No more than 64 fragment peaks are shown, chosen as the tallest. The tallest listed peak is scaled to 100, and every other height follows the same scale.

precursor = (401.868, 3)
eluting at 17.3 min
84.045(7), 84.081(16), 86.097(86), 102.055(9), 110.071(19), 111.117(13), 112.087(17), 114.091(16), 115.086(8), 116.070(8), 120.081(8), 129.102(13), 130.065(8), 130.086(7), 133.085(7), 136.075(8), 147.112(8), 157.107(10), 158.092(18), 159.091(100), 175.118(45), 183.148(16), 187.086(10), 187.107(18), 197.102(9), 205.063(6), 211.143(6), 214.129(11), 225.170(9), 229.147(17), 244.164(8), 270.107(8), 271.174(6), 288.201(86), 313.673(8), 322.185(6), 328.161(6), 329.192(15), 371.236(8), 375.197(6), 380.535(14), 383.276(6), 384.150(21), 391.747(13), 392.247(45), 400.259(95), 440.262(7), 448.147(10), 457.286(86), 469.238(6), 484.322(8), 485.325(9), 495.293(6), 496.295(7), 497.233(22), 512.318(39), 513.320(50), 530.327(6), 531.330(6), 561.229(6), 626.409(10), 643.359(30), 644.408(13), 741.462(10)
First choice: M(ox)GENLWGRPK
Assignment confidence: 99%
Alternatives: none close
Backbone bonds with an ion: 6 of 9
From protein: Small ribosomal subunit protein uS4 (rpsD, B8H053)
Residues: 15-24
Organism: Caulobacter vibrioides
Observed mass: 1202.582 Da
Order not shown by the fragments: M1-G2, E3-N4, G7-R8
What each peak is:
Imm-E-H2O 84.05
Imm-K-NH3 84.08
Imm-L/I 86.10
Imm-E 102.06
Imm-R-NH3 112.09
y1-H2O 129.10
y1-NH3 130.09
y1 147.11
Imm-W 159.09
b2 205.06
y4^2 229.15
y2 244.16
b3-CH4SO 270.11
y5-NH3^2 313.67
y5^2 322.19
precursor-CH4SO^3 380.54
b4-CH4SO 384.15
y4-NH3 440.26
b4 448.15
y4 457.29
b5-CH4SO 497.23
b5 561.23
y5 643.36

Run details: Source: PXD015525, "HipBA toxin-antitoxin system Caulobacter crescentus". Material from Caulobacter vibrioides NA1000 was analysed. Sample conditions: strain: NA1000; material: cells; genotype: wild type; time: exponential phase; medium: PYE; extract: SCX fraction, IMAC phosphopeptide enrichment. The proteins had been digested by trypsin. Instrument: Q Exactive; fragmentation: HCD.